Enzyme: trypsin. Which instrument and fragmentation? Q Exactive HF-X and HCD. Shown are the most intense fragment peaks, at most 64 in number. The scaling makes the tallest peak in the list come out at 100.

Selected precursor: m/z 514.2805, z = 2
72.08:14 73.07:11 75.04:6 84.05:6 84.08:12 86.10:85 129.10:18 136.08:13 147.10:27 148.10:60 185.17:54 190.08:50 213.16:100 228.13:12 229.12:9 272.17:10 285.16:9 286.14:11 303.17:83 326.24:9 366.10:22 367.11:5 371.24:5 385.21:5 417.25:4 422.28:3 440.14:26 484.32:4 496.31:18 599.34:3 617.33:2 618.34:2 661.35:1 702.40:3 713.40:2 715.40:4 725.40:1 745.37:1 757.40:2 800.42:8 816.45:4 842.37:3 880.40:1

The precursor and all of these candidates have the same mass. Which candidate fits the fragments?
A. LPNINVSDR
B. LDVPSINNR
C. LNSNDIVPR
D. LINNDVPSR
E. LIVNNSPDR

C
The number of matched b and y ions is 0 for A, 1 for B, 6 for C, 0 for D and 1 for E.

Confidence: 0.99
Peak identities:
Imm-L/I	86.10
Imm-V	72.08
b2	228.13
y2	272.17
y7	800.42
y3	371.24
y4	484.32
y6	713.40